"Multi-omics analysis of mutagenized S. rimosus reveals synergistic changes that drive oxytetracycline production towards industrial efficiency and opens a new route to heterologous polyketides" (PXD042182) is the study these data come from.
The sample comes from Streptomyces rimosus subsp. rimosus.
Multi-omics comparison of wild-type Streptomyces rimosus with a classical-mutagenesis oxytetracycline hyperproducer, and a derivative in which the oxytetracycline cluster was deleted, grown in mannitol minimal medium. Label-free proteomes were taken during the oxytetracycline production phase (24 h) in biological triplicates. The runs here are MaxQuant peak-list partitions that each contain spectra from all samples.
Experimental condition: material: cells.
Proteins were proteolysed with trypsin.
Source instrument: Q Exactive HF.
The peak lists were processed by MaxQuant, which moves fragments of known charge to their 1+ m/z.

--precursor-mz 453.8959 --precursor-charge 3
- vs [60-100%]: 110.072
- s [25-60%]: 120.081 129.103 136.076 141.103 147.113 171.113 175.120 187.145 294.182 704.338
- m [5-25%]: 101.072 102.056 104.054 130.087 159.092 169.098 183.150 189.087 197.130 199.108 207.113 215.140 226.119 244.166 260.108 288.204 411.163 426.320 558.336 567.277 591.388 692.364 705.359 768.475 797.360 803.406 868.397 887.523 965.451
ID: TPAGMVVHTGDFK (99%)
Chemical formula: C60H94N16O18S
Precursor error: +0.4 ppm
Share of listed intensity explained: 59%
Bonds covered: 6 of 12
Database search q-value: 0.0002
Protein's organism: Streptomyces rimosus
Precursor neutral mass: 1358.666 Da
Stretches of unproven order: T1-P2, A3-V6, T9-D11
Fragment assignments: 147.113 y_1+; 294.182 y_2+; 567.277 y_5+; 704.338 y_6+; 803.406 y_7+; 199.108 b_2+; 129.103 y_1-H2O+; 130.087 y_1-NH3+; 171.113 a_2+; 141.103 PA-CO internal; 169.098 PA internal; 226.119 PAG internal; 260.108 AGM internal; 411.163 HTGD internal; 104.054 imm. M; 110.072 imm. H; 120.081 imm. F